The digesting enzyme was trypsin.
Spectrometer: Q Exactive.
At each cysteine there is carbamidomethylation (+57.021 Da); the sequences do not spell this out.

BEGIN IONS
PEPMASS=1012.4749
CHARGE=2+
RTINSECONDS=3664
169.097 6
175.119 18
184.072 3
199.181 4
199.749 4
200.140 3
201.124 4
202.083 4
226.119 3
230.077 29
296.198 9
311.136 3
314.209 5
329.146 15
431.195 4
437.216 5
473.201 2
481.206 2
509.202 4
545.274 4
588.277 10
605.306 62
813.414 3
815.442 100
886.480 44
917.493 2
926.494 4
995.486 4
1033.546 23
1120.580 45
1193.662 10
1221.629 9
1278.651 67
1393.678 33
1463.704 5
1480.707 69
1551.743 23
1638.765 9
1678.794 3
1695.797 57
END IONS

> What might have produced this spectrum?
1. NDVGSASDGTSFAPLPAFDR	almost certain, 99%

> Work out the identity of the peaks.
y1 175.119, y3 437.216, y5 605.306, y7 815.442, y8 886.480, y9 1033.546, y10 1120.580, y11 1221.629, y12 1278.651, y13 1393.678, y14 1480.707, y15 1551.743, y16 1638.765, y17 1695.797, b2 230.077, b3 329.146, b5 473.201, y5-NH3 588.277, b3-H2O 311.136, a2 202.083, internal-AP 169.097, internal-PAFD 431.195

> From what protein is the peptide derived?
Methyl-accepting chemotaxis protein signaling domain protein (TPHV1_220005, A0A0B7GYZ0, Treponema phagedenis), residues 354 to 373.

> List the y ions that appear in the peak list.
y1, y3, y5, y7, y8, y9, y10, y11, y12, y13, y14, y15, y16 and y17.

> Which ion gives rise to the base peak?
m/z 815.442 is y7: the last 7 residues (PLPAFDR), charge 1+.

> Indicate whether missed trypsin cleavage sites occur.
Zero missed sites.